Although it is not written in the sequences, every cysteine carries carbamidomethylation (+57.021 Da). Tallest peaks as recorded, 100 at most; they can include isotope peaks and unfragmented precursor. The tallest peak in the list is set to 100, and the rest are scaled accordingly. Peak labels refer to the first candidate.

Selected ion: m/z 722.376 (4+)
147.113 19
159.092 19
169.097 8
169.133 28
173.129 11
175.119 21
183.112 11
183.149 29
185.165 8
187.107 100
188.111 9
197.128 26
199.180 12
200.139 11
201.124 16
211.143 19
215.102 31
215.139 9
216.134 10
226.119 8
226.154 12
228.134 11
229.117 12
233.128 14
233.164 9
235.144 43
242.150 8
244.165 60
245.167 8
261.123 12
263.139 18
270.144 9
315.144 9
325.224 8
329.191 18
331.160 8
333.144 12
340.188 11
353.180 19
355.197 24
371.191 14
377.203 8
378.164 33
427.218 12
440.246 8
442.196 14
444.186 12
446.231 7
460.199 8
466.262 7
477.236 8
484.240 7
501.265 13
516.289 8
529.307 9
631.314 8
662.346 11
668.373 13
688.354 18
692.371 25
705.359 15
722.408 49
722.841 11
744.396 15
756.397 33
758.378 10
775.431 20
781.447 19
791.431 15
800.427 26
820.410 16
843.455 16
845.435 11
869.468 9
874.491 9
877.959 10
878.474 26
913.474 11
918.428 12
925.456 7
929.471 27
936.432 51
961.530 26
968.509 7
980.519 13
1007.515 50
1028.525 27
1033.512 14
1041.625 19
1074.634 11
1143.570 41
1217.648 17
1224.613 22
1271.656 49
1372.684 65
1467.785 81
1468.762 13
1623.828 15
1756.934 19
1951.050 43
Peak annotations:
147.113 y1
244.165 y2
187.107 y3²⁺
501.265 y4
800.427 y6
929.471 y7
1143.570 y9
1271.656 y10
1467.785 y12
877.959 y15²⁺
1951.050 y17
215.102 b2
378.164 b3
477.236 b4
936.432 b8
226.154 y2-H2O
355.197 y3-H2O
484.240 y4-NH3
325.224 int(PVK)
331.160 int(SKD)
371.191 int(PVSS)
440.246 int(KDPV)
444.186 int(WQE)
159.092 imm W
245.167 y2 iso1
Possible peptides:
* DVYVESKDPVSSLPVKDVEIWQEPK (high, 99%)
Modifications: none | Matched intensity: 37% | Bonds covered: 14 of 24 | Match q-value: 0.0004

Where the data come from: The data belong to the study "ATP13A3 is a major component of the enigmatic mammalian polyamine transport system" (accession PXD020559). The biological material was derived from Cricetulus griseus. The study asks why mutant Chinese hamster ovary cells (CHO-MG) take up less polyamine and resist the polyamine synthesis inhibitor MGBG. Label-free membrane proteomics compared four biological replicates each of wild-type CHO and CHO-MG cells, alongside genome sequencing and knockdown or complementation of ATP13A3. Experimental condition: strain: CHO cells; material: cells; extract: membrane fraction. Protein cleavage by trypsin. Acquisition instrument: Q Exactive HF. Note that fragments of known charge are reported as if singly charged.